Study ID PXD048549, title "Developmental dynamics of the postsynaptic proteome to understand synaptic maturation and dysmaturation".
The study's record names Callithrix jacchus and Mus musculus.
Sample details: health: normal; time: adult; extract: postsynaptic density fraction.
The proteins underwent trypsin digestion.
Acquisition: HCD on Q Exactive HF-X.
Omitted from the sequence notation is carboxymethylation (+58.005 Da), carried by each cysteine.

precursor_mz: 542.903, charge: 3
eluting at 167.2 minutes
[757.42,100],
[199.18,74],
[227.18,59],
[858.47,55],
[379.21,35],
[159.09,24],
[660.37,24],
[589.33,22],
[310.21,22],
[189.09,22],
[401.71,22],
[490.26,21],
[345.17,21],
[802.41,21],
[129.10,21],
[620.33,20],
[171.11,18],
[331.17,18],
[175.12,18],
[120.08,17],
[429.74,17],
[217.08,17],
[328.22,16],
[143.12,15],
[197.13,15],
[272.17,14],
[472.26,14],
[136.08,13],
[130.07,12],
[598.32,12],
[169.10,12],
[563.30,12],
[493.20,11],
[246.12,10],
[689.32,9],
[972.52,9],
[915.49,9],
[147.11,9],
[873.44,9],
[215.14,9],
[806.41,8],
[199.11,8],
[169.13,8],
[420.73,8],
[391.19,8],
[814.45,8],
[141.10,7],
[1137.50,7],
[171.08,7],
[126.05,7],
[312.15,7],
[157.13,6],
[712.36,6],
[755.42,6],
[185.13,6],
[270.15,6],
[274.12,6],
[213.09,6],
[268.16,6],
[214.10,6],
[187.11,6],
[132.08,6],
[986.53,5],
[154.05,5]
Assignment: SESWSDEWGPGHPR - 90%
Modified residues: none; Calculated monoisotopic mass: 1625.6859 Da; Bond coverage: 7 of 13; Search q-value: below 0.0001; Observed mass: 1625.687 Da
Assignments:
159.09,imm W
175.12,y1
189.09,a2
217.08,b2
272.17,y2
563.30,y5
620.33,y6
806.41,y7
1137.50,y10
Apparently also in the isolation window: LITPAVVSER (2+), giving b2 227.18, b3 328.22, y3 391.19, y4 490.26, y5 589.33, y6 660.37, y7 757.42, y8 858.47